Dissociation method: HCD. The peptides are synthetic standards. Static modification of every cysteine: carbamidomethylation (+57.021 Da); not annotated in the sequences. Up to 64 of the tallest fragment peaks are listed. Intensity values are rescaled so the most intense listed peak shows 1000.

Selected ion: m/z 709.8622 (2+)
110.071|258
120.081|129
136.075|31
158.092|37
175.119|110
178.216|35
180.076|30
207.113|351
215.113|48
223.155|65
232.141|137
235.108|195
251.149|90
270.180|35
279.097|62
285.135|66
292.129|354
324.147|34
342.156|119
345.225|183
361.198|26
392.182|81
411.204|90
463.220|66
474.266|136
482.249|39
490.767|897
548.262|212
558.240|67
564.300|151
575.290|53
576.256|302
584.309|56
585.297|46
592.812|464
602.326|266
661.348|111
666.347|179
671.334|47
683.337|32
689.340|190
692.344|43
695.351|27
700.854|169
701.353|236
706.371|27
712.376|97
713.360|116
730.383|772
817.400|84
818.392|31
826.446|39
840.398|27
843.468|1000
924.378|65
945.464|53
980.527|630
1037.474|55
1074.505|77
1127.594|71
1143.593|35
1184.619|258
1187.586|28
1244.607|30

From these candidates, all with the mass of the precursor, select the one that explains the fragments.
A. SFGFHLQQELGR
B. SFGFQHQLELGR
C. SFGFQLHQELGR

(A)
b and y ions matched in the spectrum: 23 for A, 17 for B and 19 for C.

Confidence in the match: secure
Annotation: imm(H) at 110.071, imm(F) at 120.081, y1-NH3 at 158.092, y1 at 175.119, a2 at 207.113, y2-NH3 at 215.113, int(HL-CO) at 223.155, y2 at 232.141, b2 at 235.108, int(HL) at 251.149, int(FH) at 285.135, b3 at 292.129, int(GFH) at 342.156, y3 at 345.225, y4 at 474.266, y8-NH3++ at 482.249, y8++ at 490.767, a5 at 548.262, b5-H2O at 558.240, y9++ at 564.300, b5 at 576.256, y5-H2O at 584.309, y5-NH3 at 585.297, y10++ at 592.812, y5 at 602.326, a6 at 661.348, y11++ at 666.347, b6-H2O at 671.334, b6 at 689.340, prec-H2O++ at 700.854, prec-NH3++ at 701.353, y6-H2O at 712.376, y6-NH3 at 713.360, y6 at 730.383, b7 at 817.400, y7-NH3 at 826.446, y7 at 843.468, b8 at 945.464, y8 at 980.527, b9 at 1074.505, y9 at 1127.594, y10 at 1184.619, b10 at 1187.586, b11 at 1244.607